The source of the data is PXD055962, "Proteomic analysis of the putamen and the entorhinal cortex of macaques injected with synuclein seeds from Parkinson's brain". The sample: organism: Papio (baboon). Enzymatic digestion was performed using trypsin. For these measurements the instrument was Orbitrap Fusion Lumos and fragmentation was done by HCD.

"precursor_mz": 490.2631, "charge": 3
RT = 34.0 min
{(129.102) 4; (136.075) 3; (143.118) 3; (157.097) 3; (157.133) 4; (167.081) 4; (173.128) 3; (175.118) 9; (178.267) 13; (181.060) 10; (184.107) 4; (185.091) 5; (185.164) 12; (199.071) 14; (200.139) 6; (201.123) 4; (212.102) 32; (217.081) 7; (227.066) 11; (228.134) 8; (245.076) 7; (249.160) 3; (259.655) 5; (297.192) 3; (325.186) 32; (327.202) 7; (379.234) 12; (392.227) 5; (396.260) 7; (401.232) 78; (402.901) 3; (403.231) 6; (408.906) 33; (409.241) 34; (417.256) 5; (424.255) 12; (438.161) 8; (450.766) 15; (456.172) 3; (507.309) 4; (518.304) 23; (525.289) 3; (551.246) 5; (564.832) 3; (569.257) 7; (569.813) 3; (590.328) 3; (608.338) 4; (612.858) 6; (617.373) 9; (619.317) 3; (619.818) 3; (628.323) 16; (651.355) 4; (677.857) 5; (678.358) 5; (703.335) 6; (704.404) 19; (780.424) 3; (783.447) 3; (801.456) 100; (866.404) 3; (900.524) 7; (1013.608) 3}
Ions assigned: PS-CO internal (157.097), PS-H2O internal (167.081), VT-CO internal (173.128), y1 (175.118), PN-CO internal (184.107), PS internal (185.091), NL-CO internal (200.139), VT internal (201.123), PN internal (212.102), a2 (217.081), b2-H2O (227.066), NL internal (228.134), b2 (245.076), y4^2 (259.655), PNL internal (325.186), NLV internal (327.202), y7-H2O^2 (392.227), y7^2 (401.232), y11^3 (408.906), y11^3 M+1 (409.241), y3 (417.256), PNLV internal (424.255), b4-H2O (438.161), y8^2 (450.766), b4 (456.172), y9^2 (507.309), y4 (518.304), b5-H2O (551.246), b5 (569.257), PNLVPS internal (608.338), y11^2 (612.858), y5 (617.373), y6 (704.404), y7-H2O (783.447), y7 (801.456), y8 (900.524), y9 (1013.608)
What it could be: {"EDPNLVPSVTNKR": "near certain"}
Modified residues: none | Elemental formula: C62H105N19O22 | Error: -0.5 ppm | Explained intensity: 78% | Cleavages seen: 9 of 12 | Observed mass: 1467.767 Da | Order taken from the database: E1-D2, P3-N4, N11-K12